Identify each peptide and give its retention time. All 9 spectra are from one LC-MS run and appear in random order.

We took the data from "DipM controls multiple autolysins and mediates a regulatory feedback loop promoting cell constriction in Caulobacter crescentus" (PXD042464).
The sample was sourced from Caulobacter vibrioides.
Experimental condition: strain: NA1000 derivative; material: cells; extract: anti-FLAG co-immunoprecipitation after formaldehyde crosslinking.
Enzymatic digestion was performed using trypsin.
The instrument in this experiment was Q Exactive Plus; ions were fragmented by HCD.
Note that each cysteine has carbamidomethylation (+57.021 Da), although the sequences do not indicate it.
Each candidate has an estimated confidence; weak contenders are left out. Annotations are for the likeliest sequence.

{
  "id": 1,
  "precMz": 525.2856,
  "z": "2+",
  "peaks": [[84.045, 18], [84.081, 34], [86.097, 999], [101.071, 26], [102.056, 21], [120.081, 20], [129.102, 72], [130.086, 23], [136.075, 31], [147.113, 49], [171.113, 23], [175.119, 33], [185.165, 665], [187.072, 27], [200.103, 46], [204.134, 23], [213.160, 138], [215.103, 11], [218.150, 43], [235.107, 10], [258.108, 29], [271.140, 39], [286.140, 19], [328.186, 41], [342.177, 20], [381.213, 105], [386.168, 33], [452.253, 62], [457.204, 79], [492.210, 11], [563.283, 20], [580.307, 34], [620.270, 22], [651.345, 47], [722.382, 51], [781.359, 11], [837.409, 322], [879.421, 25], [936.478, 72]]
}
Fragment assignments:
84.045 imm(Q-NH3)
84.081 imm(K-NH3)
86.097 imm(L/I)
101.071 imm(Q)
129.102 y1-H2O
130.086 y1-NH3
136.075 imm(Y)
147.113 y1
185.165 a2
187.072 internal DA
200.103 internal AQ
213.160 b2
215.103 internal VD
218.150 y2
235.107 internal AY
258.108 internal DAA
271.140 internal AAQ
286.140 internal VDA
328.186 b3
342.177 internal AAQA
381.213 y3
386.168 internal DAAQ
452.253 y4
563.283 y5-NH3
580.307 y5
651.345 y6
722.382 y7
837.409 y8
936.478 y9
Ranking:
1. IVDAAQAYAK (99%)
RT: 18.6 min

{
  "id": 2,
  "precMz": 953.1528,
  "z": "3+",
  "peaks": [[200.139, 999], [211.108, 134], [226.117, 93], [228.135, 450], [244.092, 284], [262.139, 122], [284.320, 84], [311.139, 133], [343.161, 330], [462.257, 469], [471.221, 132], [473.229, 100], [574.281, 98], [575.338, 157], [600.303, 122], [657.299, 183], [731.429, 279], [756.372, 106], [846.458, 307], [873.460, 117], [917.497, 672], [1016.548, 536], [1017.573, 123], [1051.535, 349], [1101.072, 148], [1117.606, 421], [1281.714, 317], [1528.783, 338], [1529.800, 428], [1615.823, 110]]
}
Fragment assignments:
200.139 a2
211.108 b2-NH3
226.117 internal PAG
228.135 b2
244.092 internal DQ
262.139 y2
343.161 b3
462.257 y4
471.221 b4
575.338 y5
657.299 b5
731.429 y7
756.372 b6
846.458 y8
917.497 y9
1016.548 y10
1051.535 y21(2+)
1101.072 y22(2+)
1117.606 y11
1528.783 y15
1529.800 y15 isotope
1615.823 y16
Ranking:
1. NLDQWVTAADKSPAGWTVADGVITVDK (99%)
RT: 62.0 min

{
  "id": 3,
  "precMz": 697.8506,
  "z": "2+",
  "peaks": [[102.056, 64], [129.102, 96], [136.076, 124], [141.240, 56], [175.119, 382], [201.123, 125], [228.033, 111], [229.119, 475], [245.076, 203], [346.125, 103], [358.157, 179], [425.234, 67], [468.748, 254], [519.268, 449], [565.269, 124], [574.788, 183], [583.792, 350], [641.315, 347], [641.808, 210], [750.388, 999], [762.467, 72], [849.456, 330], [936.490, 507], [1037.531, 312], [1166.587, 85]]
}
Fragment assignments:
102.056 imm(E)
175.119 y1
201.123 a2
229.119 b2
245.076 internal DE
346.125 internal DET
358.157 b3
425.234 y7(2+)
468.748 y8(2+)
519.268 y9(2+)
565.269 y4
574.788 y10-H2O(2+)
583.792 y10(2+)
641.315 y11(2+)
750.388 y6
849.456 y7
936.490 y8
1037.531 y9
1166.587 y10
Ranking:
1. LDETSVGKNFER (99%)
RT: 20.6 min

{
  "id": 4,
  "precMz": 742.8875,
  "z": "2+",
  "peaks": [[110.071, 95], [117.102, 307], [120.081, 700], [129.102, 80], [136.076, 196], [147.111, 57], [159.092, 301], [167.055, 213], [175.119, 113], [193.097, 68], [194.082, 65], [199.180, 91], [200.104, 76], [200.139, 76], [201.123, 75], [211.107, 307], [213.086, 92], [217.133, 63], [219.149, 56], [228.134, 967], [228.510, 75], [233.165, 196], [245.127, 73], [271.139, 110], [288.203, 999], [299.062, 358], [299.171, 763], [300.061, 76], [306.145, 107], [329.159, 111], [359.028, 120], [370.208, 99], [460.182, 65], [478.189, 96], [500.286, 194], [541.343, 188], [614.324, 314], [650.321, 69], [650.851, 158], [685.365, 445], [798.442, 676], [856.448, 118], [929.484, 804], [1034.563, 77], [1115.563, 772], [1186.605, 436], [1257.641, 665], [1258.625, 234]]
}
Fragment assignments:
159.092 imm(W)
175.119 y1
200.104 internal QA
200.139 a2
211.107 b2-NH3
213.086 internal PD
228.134 b2
271.139 internal QAA
288.203 y2
299.171 b3
329.159 internal AAW
370.208 b4
500.286 y4
614.324 y5
685.365 y6
798.442 y7
929.484 y8
1115.563 y9
1186.605 y10
1257.641 y11
Ranking:
1. VQAAWMLANPDLR (99%)
RT: 51.5 min

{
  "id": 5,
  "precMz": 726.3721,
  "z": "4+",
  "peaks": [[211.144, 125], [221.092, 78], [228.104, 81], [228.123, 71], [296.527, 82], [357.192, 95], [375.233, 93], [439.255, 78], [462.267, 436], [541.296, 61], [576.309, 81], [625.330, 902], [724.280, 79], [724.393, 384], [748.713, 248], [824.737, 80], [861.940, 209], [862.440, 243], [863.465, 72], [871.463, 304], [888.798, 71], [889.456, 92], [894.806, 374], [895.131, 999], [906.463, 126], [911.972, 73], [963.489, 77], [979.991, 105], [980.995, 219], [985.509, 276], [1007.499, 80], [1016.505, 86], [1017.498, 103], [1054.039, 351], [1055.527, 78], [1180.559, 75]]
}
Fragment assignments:
211.144 internal PL
221.092 b2
375.233 y3
439.255 internal PLLD
462.267 y4
576.309 internal PLLDH
625.330 y5
724.393 y6
748.713 y20(3+)
824.737 y22(3+)
862.440 y23(3+)
871.463 y7
894.806 y24(3+)
911.972 y17(2+)
980.995 b18(2+)
985.509 y18(2+)
1007.499 b19-H2O(2+)
1016.505 b19(2+)
1054.039 y19(2+)
Ranking:
1. GYPLLDHHFTPRPGAAETAFVYSISR (99%)
RT: 63.1 min

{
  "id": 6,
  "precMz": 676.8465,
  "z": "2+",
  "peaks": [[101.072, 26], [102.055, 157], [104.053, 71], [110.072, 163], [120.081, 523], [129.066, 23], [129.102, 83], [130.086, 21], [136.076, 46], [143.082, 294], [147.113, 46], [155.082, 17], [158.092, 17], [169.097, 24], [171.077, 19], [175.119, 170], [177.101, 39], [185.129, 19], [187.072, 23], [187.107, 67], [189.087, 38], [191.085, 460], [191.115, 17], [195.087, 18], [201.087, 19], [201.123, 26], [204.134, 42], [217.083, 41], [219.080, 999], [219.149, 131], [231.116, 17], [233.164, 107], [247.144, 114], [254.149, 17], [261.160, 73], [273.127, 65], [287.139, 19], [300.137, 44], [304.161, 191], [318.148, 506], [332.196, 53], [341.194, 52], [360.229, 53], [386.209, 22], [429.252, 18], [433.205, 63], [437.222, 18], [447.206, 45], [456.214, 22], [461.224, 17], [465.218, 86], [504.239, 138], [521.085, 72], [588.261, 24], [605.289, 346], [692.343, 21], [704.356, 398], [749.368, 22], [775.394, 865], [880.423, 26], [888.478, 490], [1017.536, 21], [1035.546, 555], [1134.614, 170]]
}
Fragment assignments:
102.055 imm(E)
104.053 imm(M)
120.081 imm(F)
158.092 y1-NH3
175.119 y1
185.129 internal LA
191.085 a2
201.087 internal AE
201.123 internal VT
219.080 b2
219.149 internal VF-CO
231.116 internal MV
233.164 internal FL-CO
247.144 internal VF
261.160 internal FL
300.137 b3-H2O
304.161 y2
318.148 b3
332.196 internal FLA
360.229 internal VFL
433.205 y3
437.222 a4
447.206 b4-H2O
465.218 b4
504.239 y4
588.261 y5-NH3
605.289 y5
704.356 y6
775.394 y7
888.478 y8
1017.536 y9-H2O
1035.546 y9
1134.614 y10
Ranking:
1. SMVFLAVTAEER (99%)
RT: 50.0 min

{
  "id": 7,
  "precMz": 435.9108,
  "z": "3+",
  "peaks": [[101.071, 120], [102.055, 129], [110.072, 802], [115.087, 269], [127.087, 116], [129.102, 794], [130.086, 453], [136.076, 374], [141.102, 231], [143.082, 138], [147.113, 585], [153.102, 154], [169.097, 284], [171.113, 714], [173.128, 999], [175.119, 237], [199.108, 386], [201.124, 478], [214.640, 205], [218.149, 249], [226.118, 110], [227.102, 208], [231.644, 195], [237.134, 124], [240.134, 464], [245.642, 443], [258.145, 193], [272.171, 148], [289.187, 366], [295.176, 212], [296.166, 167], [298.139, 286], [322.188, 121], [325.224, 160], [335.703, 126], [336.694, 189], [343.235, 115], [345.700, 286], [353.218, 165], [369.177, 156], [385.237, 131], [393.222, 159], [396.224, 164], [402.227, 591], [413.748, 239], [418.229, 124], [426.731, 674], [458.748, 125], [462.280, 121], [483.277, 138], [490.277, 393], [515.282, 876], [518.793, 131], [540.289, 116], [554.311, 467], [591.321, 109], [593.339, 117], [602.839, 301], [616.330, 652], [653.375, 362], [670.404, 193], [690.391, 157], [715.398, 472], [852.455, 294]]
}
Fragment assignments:
102.055 imm(E)
110.072 imm(H)
115.087 internal AA-CO
129.102 y1-H2O
130.086 y1-NH3
141.102 internal PA-CO
143.082 internal AA
147.113 y1
169.097 internal PA
171.113 a2
199.108 b2
201.124 y2-NH3
218.149 y2
227.102 internal PE
237.134 internal HV
240.134 internal PAA
258.145 y5(2+)
289.187 y3
296.166 b6(2+)
298.139 internal PEA
322.188 internal AIH
336.694 b7-H2O(2+)
345.700 b7(2+)
353.218 internal PAAI
369.177 internal PEAA
393.222 internal AAIH
396.224 b8(2+)
402.227 y12(3+)
418.229 y4
426.731 y8(2+)
483.277 y9(2+)
490.277 internal PAAIH
515.282 y5
518.793 y10(2+)
554.311 y11(2+)
591.321 b6
602.839 y12(2+)
616.330 y6
690.391 b7
715.398 y7
852.455 y8
Ranking:
1. TPAAIHVTPEAAK (99%)
RT: 18.7 min

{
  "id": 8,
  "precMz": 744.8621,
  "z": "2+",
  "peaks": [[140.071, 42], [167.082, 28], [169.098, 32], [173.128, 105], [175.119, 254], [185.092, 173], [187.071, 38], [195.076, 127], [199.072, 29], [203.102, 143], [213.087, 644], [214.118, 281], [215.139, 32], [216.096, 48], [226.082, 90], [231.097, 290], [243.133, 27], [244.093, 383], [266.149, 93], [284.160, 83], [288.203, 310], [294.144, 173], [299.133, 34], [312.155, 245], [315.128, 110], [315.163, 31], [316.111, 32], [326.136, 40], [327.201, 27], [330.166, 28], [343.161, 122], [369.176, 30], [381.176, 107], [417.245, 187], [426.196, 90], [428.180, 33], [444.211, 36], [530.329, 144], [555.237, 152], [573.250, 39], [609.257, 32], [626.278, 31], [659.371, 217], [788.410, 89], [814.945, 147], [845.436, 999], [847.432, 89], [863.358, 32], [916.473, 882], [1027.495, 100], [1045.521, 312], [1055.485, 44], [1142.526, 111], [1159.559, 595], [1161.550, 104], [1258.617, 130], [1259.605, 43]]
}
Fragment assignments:
175.119 y1
187.071 internal GE
203.102 a2
213.087 b2-H2O
214.118 internal VN
215.139 internal EI-CO
216.096 internal NE-CO
226.082 internal NE-H2O
231.097 b2
243.133 internal EI
244.093 internal NE
288.203 y2
312.155 b3-H2O
315.128 internal NEA
316.111 internal GEE
330.166 b3
343.161 internal VNE
417.245 y3
426.196 b4-H2O
444.211 b4
530.329 y4
555.237 b5-H2O
573.250 b5
626.278 b6-H2O
659.371 y5
788.410 y6
845.436 y7
916.473 y8
1027.495 y9-H2O
1045.521 y9
1142.526 y10-NH3
1159.559 y10
1258.617 y11
Ranking:
1. ETVNEAGEEIELR (99%)
RT: 29.6 min

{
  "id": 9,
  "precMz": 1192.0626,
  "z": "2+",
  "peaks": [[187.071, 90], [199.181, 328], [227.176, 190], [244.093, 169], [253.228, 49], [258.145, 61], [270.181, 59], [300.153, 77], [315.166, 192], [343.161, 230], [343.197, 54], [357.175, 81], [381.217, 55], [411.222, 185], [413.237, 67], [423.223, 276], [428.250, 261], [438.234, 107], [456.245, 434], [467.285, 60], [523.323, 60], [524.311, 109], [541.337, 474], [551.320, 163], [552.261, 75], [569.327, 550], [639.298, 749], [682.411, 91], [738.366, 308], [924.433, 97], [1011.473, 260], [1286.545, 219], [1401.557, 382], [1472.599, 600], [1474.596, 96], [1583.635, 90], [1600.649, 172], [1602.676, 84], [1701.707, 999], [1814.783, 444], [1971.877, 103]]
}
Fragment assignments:
187.071 internal GE
199.181 a2
227.176 b2
244.093 internal GEG
258.145 y2-H2O
270.181 internal GVI
300.153 internal IGE
343.161 internal GEGV
343.197 internal ITQ
357.175 internal IGEG
413.237 b4
423.223 y3
551.320 b6-H2O
552.261 y4
569.327 b6
639.298 y5
682.411 b7
738.366 y6
924.433 y7
1011.473 y8
1286.545 y10
1401.557 y11
1472.599 y12
1583.635 y13-NH3
1600.649 y13
1701.707 y14
1814.783 y15
Ranking:
1. LIGEGVITQADCDSWVSEFEK (99%)
RT: 62.8 min